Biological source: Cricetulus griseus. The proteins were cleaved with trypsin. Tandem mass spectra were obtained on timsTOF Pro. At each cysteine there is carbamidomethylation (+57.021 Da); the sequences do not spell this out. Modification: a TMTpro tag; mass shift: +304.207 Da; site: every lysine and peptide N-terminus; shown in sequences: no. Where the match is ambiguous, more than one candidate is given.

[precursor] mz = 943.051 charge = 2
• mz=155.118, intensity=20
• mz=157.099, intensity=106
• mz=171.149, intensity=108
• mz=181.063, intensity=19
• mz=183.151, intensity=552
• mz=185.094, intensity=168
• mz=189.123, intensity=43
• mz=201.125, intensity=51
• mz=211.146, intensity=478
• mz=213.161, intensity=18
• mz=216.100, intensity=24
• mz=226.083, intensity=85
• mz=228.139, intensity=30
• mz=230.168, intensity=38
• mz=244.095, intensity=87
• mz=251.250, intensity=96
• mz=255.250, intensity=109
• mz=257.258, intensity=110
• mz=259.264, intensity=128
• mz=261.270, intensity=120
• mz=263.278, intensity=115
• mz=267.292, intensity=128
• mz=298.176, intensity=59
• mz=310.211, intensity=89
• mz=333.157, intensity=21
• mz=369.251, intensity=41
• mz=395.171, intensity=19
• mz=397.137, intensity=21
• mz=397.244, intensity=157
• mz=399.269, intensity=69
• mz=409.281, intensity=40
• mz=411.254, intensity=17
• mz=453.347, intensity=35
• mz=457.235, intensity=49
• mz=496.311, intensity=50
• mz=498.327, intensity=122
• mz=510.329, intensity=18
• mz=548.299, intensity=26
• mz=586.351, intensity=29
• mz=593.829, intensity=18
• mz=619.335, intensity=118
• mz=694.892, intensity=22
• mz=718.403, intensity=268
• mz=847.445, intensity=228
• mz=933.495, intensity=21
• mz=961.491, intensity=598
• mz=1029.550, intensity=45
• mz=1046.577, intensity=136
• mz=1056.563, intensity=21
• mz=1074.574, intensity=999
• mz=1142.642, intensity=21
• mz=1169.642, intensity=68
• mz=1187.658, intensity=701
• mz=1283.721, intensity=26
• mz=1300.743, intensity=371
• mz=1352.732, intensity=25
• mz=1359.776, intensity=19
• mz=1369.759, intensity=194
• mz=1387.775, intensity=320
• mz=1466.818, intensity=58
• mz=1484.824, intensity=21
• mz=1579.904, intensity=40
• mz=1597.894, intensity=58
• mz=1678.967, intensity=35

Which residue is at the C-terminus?
A, that is, alanine.

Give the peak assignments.
189.123 → y2
201.125 → internal LS
213.161 → internal LV
298.176 → internal LSP
310.211 → internal PLV
397.244 → internal SPLV
409.281 → internal PLVV
498.327 → y5
548.299 → b2
619.335 → b3
718.403 → b4
847.445 → b5
933.495 → a6
961.491 → b6
1046.577 → a7
1056.563 → b7-H2O
1074.574 → b7
1169.642 → b8-H2O
1187.658 → b8
1283.721 → b9-NH3
1300.743 → b9
1359.776 → a10
1369.759 → b10-H2O
1387.775 → b10
1466.818 → b11-H2O
1484.824 → b11
1579.904 → b12-H2O
1678.967 → b13-H2O

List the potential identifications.
DQAVENILLSPLVVA
ID confidence: 99%